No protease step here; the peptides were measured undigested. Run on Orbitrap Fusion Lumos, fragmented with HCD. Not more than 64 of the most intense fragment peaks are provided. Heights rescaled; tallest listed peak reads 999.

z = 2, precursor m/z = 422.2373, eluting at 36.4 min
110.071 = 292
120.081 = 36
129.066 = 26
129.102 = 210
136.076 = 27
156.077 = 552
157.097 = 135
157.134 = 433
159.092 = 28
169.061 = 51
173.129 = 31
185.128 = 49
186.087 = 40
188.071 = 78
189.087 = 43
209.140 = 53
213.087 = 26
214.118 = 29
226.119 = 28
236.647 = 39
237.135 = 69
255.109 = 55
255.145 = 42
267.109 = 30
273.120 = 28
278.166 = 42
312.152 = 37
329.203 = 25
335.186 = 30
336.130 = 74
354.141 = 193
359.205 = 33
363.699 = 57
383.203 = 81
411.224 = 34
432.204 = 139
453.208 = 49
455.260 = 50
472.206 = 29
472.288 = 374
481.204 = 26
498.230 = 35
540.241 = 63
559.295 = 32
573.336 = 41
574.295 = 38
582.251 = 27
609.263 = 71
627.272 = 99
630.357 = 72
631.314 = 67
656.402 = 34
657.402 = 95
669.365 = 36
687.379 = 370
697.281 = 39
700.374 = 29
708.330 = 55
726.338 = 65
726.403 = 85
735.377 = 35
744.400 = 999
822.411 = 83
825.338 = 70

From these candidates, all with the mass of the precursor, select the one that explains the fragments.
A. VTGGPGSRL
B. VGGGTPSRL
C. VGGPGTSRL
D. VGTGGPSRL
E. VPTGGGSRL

Choice B, VGGGTPSRL. The counts of b and y ions that match are 1 for A, 8 for B, 5 for C, 5 for D and 1 for E.

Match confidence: 0.99
Interpreted peaks:
  129.102 a2+
  157.097 b2+
  214.118 b3+
  236.647 y4++
  273.120 int. GGGT
  278.166 y5-H2O++
  335.186 y7-H2O++
  363.699 y8-H2O++
  455.260 y4-NH3+
  472.288 y4+
  573.336 y5+
  630.357 y6+
  669.365 y7-H2O+
  687.379 y7+
  744.400 y8+